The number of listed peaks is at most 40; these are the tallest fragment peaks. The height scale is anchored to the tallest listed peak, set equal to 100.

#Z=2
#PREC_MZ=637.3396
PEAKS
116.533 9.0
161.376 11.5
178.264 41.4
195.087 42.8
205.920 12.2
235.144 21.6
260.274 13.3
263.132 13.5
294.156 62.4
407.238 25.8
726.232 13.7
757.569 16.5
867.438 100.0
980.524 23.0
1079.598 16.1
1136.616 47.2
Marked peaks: 867.438 (y7), 294.156 (b3), 1136.616 (y10), 195.087 (b2), 407.238 (b4), 980.524 (y8), 1079.598 (y9)
Rank 1: HGVIPLSTYMR
Conf.: fairly confident
Alternatives: n/a
Mods: none | Chemical formula: C57H92N16O15S | Calculated monoisotopic mass: 1272.6649 Da | Explained intensity: 68% | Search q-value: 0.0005 | Species: Drosophila melanogaster | Neutral mass: 1272.665 Da

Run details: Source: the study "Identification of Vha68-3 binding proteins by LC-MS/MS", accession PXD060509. The sample was taken from Drosophila melanogaster. Experimental condition: strain: S2 cell line; material: cells; extract: anti-HA immunoprecipitate, in-gel digest. Protease: trypsin. MS/MS acquired on Orbitrap Fusion Lumos. Note that fragments of known charge are reported as if singly charged.